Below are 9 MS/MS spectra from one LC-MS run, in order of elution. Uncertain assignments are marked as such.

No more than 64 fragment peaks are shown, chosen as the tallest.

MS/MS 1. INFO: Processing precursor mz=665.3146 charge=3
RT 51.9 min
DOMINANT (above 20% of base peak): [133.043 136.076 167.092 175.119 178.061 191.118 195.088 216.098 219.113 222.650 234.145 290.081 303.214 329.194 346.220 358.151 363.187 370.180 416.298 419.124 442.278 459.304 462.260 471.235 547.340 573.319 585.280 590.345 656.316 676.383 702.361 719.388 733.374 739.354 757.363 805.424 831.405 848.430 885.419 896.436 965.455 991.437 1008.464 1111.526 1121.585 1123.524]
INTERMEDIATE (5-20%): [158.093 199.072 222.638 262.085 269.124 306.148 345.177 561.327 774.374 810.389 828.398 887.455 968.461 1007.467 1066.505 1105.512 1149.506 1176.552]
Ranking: {"GHYLNATAGTC[Carbamidomethyl]EEMIK[Carbamyl]R": "90%"}
Backbone bonds with an ion: 15 of 16; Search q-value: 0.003
Peaks accounted for: {"b2": 195.088, "b3": 358.151, "y1": 175.119, "y5": 719.388, "y4": 590.345, "b6": 656.316, "b7-H2O": 739.354, "y6": 848.430, "y3": 459.304, "y6-NH3": 831.405, "y7-NH3": 991.437, "y2": 346.220, "b5": 585.280, "y5-NH3": 702.361, "b7": 757.363, "a2": 167.092, "y4-NH3": 573.319, "y2-NH3": 329.194, "y7": 1008.464, "b4": 471.235, "y3-NH3": 442.278, "C(cam) immonium": 133.043, "int. C[Carbamidomethyl]EE": 419.124, "int. C[Carbamidomethyl]E": 290.081, "Y immonium": 136.076, "b9": 885.419, "b7-H2O 2+": 370.180, "b8": 828.398, "y9-NH3": 1149.506, "y1-NH3": 158.093, "int. TC[Carbamidomethyl]": 262.085, "b8-H2O": 810.389, "b10-H2O": 968.461}

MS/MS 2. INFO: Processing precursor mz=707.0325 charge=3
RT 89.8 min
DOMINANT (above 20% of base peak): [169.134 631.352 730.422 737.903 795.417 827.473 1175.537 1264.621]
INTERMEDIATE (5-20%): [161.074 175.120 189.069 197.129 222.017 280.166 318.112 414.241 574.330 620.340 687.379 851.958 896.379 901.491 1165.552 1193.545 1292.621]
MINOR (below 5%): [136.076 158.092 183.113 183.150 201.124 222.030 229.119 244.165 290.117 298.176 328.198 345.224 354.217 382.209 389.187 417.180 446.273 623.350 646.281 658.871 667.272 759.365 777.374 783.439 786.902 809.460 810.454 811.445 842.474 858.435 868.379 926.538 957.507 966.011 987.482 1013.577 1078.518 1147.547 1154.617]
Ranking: no reliable match

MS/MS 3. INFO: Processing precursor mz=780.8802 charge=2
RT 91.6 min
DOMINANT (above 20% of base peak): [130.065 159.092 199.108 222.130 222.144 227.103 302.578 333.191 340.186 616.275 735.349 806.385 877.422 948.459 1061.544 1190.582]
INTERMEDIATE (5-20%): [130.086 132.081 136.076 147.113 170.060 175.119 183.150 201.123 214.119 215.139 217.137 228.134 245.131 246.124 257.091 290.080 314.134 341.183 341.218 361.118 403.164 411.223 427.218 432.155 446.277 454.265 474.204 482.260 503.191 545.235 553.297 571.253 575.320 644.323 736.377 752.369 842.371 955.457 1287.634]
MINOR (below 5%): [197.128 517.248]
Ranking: {"WSPELAAAC[Carbamidomethyl]E[Methyl]VWK": "70%"}
Peaks accounted for: {"int. PE": 227.103, "y8": 948.459, "y7": 877.422, "y9": 1061.544, "int. PE-CO": 199.108, "y2": 333.191, "W immonium": 159.092, "int. PEL": 340.186, "y10": 1190.582, "y5": 735.349, "y6": 806.385, "int. PELA": 411.223, "y11 2+": 644.323, "y11": 1287.634, "y1-NH3": 130.086, "y1": 147.113, "int. SPE": 314.134, "a2": 246.124, "int. AAA": 214.119, "int. AC[Carbamidomethyl]E[Methyl]V": 474.204, "int. C[Carbamidomethyl]E[Methyl]V": 403.164, "int. SPEL": 427.218, "y4": 575.320, "int. PELAA": 482.260, "int. PELAAA": 553.297}

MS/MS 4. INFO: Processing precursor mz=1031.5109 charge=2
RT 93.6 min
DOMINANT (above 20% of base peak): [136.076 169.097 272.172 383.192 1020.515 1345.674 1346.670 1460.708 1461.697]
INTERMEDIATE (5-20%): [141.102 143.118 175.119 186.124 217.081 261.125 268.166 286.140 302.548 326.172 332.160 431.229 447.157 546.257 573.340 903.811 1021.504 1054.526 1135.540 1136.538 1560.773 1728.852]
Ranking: {"GIYPAVDPLDSTSTMLQ[Deamidated]PR": "85%"}
Backbone bonds with an ion: 9 of 18; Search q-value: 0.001; Source protein: ATP synthase subunit beta, chloroplastic (atpB, A0A1D8DBZ8); Organism: Cajanus cajan
Peaks accounted for: {"y12": 1346.670, "int. PAVD": 383.192, "y13": 1461.697, "Y immonium": 136.076, "y2": 272.172, "int. PA": 169.097, "y16": 1728.852, "y9": 1021.504, "int. PA-CO": 141.102, "y14": 1560.773, "int. PAV": 268.166, "y10": 1136.538, "int. YPA": 332.160, "b4": 431.229, "y1": 175.119, "int. AVD": 286.140, "a2": 143.118, "int. DPL": 326.172, "int. YP": 261.125}

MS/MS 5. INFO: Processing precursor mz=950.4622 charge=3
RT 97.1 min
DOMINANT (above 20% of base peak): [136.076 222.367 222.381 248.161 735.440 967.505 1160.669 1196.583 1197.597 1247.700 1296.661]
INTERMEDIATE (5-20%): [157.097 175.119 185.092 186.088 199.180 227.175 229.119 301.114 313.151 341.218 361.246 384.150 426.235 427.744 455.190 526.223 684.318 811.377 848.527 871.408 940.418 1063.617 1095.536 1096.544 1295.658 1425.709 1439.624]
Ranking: {"APNGDAWVEAN[Deamidated]GQQYSPSQIGAFVLTK": "80%", "APNGDAWVEANGQQ[Deamidated]YSPSQIGAFVLTK": "5%"}
Peaks accounted for, assuming the first: {"y11": 1160.669, "y7": 735.440, "Y immonium": 136.076, "y12": 1247.700, "y2": 248.161, "int. PSQ": 313.151, "b9": 940.418, "b8": 811.377, "y8": 848.527, "y10": 1063.617, "int. N[Deamidated]GQ": 301.114, "b14": 1439.624, "b5": 455.190, "int. PSQI": 426.235, "y3": 361.246, "int. PNGD": 384.150, "b6": 526.223}

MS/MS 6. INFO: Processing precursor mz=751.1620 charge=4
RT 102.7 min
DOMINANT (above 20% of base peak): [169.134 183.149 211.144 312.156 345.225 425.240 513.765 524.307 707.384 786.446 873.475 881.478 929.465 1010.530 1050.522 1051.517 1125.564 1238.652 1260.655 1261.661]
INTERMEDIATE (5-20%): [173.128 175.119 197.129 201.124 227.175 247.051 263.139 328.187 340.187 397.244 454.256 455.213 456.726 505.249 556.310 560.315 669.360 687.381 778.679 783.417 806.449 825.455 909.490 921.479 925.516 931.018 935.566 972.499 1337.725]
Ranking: {"LGSDSNKINPLVPVDLVIDHSVQVDVAR as its M+2 isotope": "99%"}
Backbone bonds with an ion: 14 of 27; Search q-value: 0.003; Source protein: Aconitate hydratase (KK1_034738, A0A151RMM1); Organism: Cajanus cajan
Peaks accounted for: {"b17 2+": 881.478, "b12": 1238.652, "int. PVD": 312.156, "int. PL-CO": 183.149, "b9": 929.465, "y10": 1125.564, "y8": 873.475, "int. VP-CO": 169.134, "b24-H2O 2+": 1261.661, "int. PVDL": 425.240, "y3": 345.225, "y9": 1010.530, "int. PVDLV": 524.307, "b10 2+": 513.765, "y7": 786.446, "int. PL": 211.144, "y14 2+": 783.417, "y1": 175.119, "int. VP": 197.129, "b9-NH3 2+": 456.726, "y12 2+": 669.360, "y6": 687.381, "b10-NH3 2+": 505.249, "int. VDL": 328.187, "y12": 1337.725, "y17 2+": 931.018}

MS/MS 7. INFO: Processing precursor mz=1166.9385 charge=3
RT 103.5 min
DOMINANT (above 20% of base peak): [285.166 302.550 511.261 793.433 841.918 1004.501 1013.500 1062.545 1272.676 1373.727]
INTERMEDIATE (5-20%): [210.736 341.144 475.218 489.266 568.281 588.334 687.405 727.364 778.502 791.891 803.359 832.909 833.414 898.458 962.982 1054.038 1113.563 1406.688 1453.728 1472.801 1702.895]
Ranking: {"RQPEGPKPGFMVEGATLETVTPIPYDVVNDLK as its M+1 isotope": "90%"}
Backbone bonds with an ion: 15 of 31; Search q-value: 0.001; Source protein: 60S ribosomal protein L21-1 (KK1_010907, A0A151TX55); Organism: Cajanus cajan
Peaks accounted for: {"y11": 1272.676, "y9": 1062.545, "y12": 1373.727, "b7": 793.433, "b19-H2O 2+": 1004.501, "b19 2+": 1013.500, "b2": 285.166, "b4": 511.261, "b16 2+": 841.918, "y5": 588.334, "y6": 687.405, "int. PYDV": 475.218, "b20-H2O 2+": 1054.038, "b13 2+": 727.364, "b18 2+": 962.982, "b21 2+": 1113.563, "b16-H2O 2+ isotope": 833.414, "y4": 489.266, "b17 2+": 898.458, "y15": 1702.895, "b13": 1453.728, "b5": 568.281, "y13": 1472.801, "b16-H2O 2+": 832.909}

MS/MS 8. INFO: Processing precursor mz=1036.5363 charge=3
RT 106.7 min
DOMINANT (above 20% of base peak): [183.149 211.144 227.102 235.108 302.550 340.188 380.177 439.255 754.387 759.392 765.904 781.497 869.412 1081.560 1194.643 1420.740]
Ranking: {"YAVIC[Carbamidomethyl]QENGLVPIVEPEILVDGAHDINK as its M+2 isotope": "50%", "YAVIC[Carbamidomethyl]QEN[Deamidated]GLVPIVEPEILVDGAHDINK as its M+1 isotope": "5%"}
Peaks accounted for, assuming the first: {"y13": 1420.740, "int. PI": 211.144, "int. PI-CO": 183.149, "y10": 1081.560, "y7": 754.387, "b2": 235.108, "y11": 1194.643, "int. EP": 227.102, "int. PEI": 340.188, "y8": 869.412, "int. PIVE": 439.255}

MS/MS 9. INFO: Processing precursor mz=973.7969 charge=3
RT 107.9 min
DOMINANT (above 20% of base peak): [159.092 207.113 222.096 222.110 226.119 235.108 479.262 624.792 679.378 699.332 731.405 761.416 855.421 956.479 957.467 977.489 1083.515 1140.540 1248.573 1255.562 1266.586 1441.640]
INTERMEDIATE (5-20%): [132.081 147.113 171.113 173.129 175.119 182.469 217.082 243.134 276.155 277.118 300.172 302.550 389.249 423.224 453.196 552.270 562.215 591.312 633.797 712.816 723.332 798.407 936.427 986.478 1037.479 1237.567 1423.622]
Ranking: {"SFSEELDKTQTVIWN[Deamidated]GPMGVFEFEK": "90%"}
Backbone bonds with an ion: 16 of 24; Source protein: Phosphoglycerate kinase (KK1_046180, A0A151QRU3); Organism: Cajanus cajan
Peaks accounted for: {"y11": 1255.562, "y10": 1140.540, "W immonium": 159.092, "y5": 699.332, "y7": 855.421, "a2": 207.113, "y12": 1441.640, "y9": 1083.515, "b11": 1266.586, "b11-H2O": 1248.573, "b2": 235.108, "b11-H2O 2+": 624.792, "y3": 423.224, "b11 2+": 633.797, "b9": 1037.479, "y4": 552.270, "y6": 798.407, "y8": 986.478, "b8": 936.427, "int. IW": 300.172, "y11-H2O": 1237.567, "y1": 147.113, "b5-H2O": 562.215, "y12-H2O": 1423.622, "int. SE": 217.082, "y12-NH3 2+": 712.816, "y2": 276.155, "int. EL": 243.134, "int. FE": 277.118}

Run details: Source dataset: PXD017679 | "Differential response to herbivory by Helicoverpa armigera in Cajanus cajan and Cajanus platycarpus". Source organism: Cajanus cajan. Sample details: material: leaf. The digesting enzyme was trypsin. Note that the instrument was Q Exactive HF.